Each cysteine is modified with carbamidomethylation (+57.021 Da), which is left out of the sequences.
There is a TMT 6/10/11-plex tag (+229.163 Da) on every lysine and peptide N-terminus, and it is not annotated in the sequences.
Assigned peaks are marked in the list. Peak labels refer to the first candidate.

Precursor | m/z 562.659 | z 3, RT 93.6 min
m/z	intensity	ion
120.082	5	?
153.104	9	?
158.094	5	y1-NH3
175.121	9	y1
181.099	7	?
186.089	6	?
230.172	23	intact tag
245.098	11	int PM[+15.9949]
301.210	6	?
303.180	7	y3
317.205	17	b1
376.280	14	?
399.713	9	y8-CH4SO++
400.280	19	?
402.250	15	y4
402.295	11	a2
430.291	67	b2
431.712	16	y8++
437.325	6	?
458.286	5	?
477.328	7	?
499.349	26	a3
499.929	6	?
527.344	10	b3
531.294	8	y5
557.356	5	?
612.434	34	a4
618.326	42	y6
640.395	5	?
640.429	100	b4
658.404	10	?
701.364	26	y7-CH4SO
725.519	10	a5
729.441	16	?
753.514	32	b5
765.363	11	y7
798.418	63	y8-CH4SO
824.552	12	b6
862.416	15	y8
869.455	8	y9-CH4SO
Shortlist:
- SLPLLAPM[+15.9949]SEVAGR 0.99
Calculated mass: 1684.9385 Da
Bonds covered: 12 of 13
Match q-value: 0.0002
Protein match: Alanine dehydrogenase (Dhaf_2068, B8FRW7)
Location: 126-139
Species: Desulfitobacterium hafniense

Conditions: Material from Desulfitobacterium hafniense DCB-2 was analysed. Sample conditions: strain: DCB-2; material: cells; extract: OFF-Gel peptide fraction; fraction: 07. The protease used was trypsin. MS2 spectra: HCD, acquired on Orbitrap Fusion Lumos.